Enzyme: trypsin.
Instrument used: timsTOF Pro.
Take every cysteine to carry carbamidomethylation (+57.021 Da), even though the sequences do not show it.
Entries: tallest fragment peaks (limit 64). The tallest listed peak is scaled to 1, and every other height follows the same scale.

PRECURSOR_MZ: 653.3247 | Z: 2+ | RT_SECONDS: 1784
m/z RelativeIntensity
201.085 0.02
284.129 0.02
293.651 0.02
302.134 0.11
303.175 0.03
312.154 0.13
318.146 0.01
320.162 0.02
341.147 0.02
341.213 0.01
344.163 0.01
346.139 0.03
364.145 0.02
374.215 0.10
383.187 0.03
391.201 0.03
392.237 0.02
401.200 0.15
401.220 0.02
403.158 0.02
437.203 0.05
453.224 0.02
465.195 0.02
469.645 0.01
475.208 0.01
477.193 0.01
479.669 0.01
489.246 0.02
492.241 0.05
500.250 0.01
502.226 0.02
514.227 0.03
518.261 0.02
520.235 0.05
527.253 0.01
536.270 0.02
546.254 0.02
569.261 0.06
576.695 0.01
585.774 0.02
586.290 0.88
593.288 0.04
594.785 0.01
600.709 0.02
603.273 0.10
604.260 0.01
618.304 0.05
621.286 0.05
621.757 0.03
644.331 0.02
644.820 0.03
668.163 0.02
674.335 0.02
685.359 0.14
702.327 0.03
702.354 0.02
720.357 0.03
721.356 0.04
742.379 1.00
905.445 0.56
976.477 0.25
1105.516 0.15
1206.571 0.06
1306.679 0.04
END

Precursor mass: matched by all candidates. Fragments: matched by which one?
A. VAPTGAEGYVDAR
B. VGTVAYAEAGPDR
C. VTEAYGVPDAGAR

Option: C; peptide: VTEAYGVPDAGAR.

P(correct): 0.99
Annotation: 201.085 [EA internal], 293.651 [y6^2+], 302.134 [TEA internal], 303.175 [y3], 312.154 [b3-H2O], 374.215 [y4], 383.187 [b4-H2O], 401.200 [b4], 453.224 [y9^2+], 465.195 [TEAY internal], 489.246 [y5], 546.254 [b5-H2O], 569.261 [y6-NH3], 586.290 [y6], 593.288 [a6], 594.785 [y12-H2O^2+], 603.273 [b6-H2O], 621.286 [b6], 685.359 [y7], 702.354 [b7-H2O], 720.357 [b7], 742.379 [y8], 905.445 [y9], 976.477 [y10], 1105.516 [y11], 1206.571 [y12]